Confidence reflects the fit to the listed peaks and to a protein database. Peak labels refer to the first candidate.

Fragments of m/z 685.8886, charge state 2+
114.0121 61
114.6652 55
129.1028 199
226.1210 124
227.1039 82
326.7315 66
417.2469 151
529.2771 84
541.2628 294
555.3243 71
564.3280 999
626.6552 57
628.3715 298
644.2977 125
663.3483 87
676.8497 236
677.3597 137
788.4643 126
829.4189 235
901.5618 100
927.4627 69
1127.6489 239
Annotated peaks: b2-18 at 226.1210, b2-17 at 227.1039, y3 at 417.2469, y9-18^2+ at 555.3243, y9^2+ at 564.3280, y10^2+ at 628.3715, y6 at 788.4643, y7 at 901.5618, y9 at 1127.6489
Match: DKPEIKKDLER, probability 99%
Modified residues: none
Formula: C59H103N17O20
Calculated mass: 1369.7565 Da
Matched intensity: 56%
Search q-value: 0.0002
Source protein: ABC transporter (DEACI_0431, A0A8S0WE29)
Protein positions: 106-116
Observed mass: 1369.763 Da
Stretches of unproven order: P3-E4, K6-D8, L9-R11

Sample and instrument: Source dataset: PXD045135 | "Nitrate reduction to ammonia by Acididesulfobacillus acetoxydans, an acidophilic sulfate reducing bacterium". organism=Acididesulfobacillus acetoxydans. The sample: strain: DSM 29876; material: cells; medium: anoxic basal medium with glycerol and yeast extract; time: mid-exponential phase; treatment: sulfate as electron acceptor (20 mM sulfate). The digesting enzyme was trypsin. Data were collected with HCD fragmentation on Orbitrap Exploris 480.